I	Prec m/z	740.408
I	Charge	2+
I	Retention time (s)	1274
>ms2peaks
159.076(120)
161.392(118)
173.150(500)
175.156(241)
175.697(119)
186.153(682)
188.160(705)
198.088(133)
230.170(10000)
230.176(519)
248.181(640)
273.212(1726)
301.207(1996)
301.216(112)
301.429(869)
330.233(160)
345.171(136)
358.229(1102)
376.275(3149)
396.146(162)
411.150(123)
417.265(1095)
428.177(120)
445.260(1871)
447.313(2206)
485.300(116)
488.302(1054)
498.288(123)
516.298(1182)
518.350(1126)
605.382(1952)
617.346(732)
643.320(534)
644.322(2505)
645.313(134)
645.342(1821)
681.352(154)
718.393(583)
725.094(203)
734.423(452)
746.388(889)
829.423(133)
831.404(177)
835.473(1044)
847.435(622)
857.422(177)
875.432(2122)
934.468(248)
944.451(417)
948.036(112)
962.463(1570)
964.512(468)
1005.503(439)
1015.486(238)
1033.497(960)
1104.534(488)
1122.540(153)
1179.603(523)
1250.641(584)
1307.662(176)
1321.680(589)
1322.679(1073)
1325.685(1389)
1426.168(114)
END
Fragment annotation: y1 (376.275); y2 (447.313); y3 (518.350); y4 (605.382); y5 (734.423); y6 (835.473); y7 (964.512); y10 (1179.603); b1 (301.207); b2 (358.229); b3 (445.260); b4 (516.298); b5 (645.342); b6 (746.388); b7 (875.432); b8 (962.463); b9 (1033.497); b10 (1104.534); b4-18 (498.288); b7-18 (857.422); b8-18 (944.451); b9-18 (1015.486); a1 (273.212); a2 (330.233); a3 (417.265); a4 (488.302); a5 (617.346); a6 (718.393); a7 (847.435); a8 (934.468); a9 (1005.503); internal SA (159.076); intact tag (230.170)
Likeliest peptide: (tmt)-AGSAETESAAK(tmt)
ID confidence: 99%
Modifications: a TMT 6/10/11-plex tag on the N-terminus and a TMT 6/10/11-plex tag on K11
Chemical formula: C56[13C]8H108N14[15N]2O23
Calculated mass: 1478.7982 Da
Intensity explained: 76%
From protein: Neuromodulin (Gap43, P06837)
Position in protein: 126-136
Protein's organism: Mus musculus
Precursor neutral mass: 1478.801 Da

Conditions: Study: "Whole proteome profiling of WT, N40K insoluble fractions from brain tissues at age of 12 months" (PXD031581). Sample source (organism): Mus musculus. Sample conditions: run type: fraction series; material: hippocampus; time: 12 months of age; extract: RIPA-insoluble fraction (8 M urea, 2% SDS); tmt mix: wild type and N40K transgenic; fraction: 25. The digest was prepared with trypsin. Fragment spectra were generated by HCD and measured on Q Exactive HF.